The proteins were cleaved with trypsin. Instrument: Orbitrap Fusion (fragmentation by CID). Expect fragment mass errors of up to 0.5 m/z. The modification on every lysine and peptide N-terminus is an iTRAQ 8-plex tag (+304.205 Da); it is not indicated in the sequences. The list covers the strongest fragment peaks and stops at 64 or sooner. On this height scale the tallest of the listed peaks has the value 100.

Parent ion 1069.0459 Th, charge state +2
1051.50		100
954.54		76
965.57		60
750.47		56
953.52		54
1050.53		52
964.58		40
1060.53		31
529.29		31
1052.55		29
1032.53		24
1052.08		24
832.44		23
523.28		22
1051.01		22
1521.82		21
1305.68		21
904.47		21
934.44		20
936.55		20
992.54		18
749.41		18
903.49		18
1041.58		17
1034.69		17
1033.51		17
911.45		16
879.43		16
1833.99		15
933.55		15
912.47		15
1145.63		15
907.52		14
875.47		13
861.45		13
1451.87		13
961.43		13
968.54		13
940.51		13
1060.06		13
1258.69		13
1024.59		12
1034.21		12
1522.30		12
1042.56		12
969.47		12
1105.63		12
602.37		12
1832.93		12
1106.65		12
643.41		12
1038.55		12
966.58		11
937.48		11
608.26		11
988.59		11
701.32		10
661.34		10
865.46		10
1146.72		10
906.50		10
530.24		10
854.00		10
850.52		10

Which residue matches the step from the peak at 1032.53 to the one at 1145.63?
Here the gap is 113.10, a match for leucine or isoleucine (L/I) with its residue mass of 113.08.

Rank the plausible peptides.
TSQEELLAEMVQGQNR
How sure: 99%

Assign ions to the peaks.
602.37  y_5
701.32  y_6
750.47  b_4
832.44  y_7
861.45  b_5-H2O
879.43  b_5
961.43  y_8
964.58  a_6
992.54  b_6
1032.53  y_9
1033.51  y_9 iso1
1060.53  parent-H2O++
1105.63  b_7
1145.63  y_10
1146.72  y_10 iso1
1258.69  y_11
1305.68  b_9

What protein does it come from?
Zinc finger CCCH domain-containing protein 14 (Zc3h14, Q8BJ05), residues 389 to 404.